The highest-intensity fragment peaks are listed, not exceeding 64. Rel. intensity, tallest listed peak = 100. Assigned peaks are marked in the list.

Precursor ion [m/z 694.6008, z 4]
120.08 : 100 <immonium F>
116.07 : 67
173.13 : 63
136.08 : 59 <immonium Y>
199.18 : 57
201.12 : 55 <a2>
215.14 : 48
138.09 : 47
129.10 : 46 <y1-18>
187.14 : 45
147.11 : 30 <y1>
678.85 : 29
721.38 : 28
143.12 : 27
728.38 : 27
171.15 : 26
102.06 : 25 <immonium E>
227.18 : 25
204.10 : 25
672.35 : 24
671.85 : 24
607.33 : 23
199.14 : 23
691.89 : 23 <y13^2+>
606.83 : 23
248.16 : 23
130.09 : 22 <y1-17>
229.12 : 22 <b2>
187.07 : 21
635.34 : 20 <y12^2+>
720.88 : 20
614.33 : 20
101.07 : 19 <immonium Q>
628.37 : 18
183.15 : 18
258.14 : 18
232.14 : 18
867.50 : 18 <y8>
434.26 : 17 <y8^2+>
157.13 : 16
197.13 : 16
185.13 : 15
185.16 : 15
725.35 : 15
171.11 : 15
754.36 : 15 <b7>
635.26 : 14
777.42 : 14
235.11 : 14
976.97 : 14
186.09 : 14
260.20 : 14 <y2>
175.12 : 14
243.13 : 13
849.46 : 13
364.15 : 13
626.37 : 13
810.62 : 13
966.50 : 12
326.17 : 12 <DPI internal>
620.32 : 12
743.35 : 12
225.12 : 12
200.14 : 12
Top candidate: LDEADPISQNYFLEVSSPGAERPLK
Estimated confidence: strong
Alternatives: n/a
Chemical formula: C123H191N31O42; Calculated mass: 2774.3763 Da; Precursor mass error: -0.8 ppm; Bond coverage: 7 of 24; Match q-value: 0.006; Source protein: Ribosome maturation factor RimP (rimP, P32726)

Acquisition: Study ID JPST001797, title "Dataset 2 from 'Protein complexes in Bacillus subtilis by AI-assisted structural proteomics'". The sample originates from Bacillus subtilis subsp. subtilis str. 168. Experimental condition: strain: 168; material: cell debris (insoluble fraction); treatment: in-cell crosslinking with DSSO; fraction: SCX 2, SEC 7. Proteolysis: trypsin. Acquired on Q Exactive HF.